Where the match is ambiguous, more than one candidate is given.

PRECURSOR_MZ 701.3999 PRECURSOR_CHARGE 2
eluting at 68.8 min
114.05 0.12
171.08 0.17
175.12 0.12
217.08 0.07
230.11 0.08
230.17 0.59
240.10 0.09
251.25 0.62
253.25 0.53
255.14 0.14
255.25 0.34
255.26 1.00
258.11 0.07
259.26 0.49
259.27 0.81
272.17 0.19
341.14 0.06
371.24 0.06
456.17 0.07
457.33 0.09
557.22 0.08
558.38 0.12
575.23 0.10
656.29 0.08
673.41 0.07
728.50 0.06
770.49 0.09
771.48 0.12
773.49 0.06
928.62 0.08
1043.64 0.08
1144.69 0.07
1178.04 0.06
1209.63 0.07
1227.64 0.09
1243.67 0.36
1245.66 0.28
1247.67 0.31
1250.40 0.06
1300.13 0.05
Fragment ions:
114.05  b1
171.08  b2
175.12  y1
230.11  a3
230.17  whole tag
240.10  b3-H2O
255.14  y2-NH3
258.11  b3
272.17  y2
341.14  b4-H2O
371.24  y3
456.17  b5-H2O
557.22  b6-H2O
558.38  int(TVK[TMT6plex])
575.23  b6
656.29  b7-H2O
673.41  int(DTVK[TMT6plex])
728.50  y4
928.62  y6
1043.64  y7
1144.69  y8
Interpretation: [Acetyl]-AGSTDTVK[TMT6plex]VPR
Reliability: confident, 99%
Chemical formula: C57[13C]4H105N16[15N]O20
Precursor error: +1.9 ppm
Explained intensity: 31%
Backbone bonds with an ion: 10 of 10
Organism: Mytilus galloprovincialis
Neutral mass: 1400.785 Da
Order not fixed by the main ion series: none

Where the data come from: Taxon: Mytilus galloprovincialis. Recorded for this sample: run type: fraction series; material: hemocytes; tmt mix: 5 control and 5 Vibrio splendidus infected pools; fraction: high pH fraction 3. Enzyme: trypsin. Measured on LTQ Orbitrap Elite.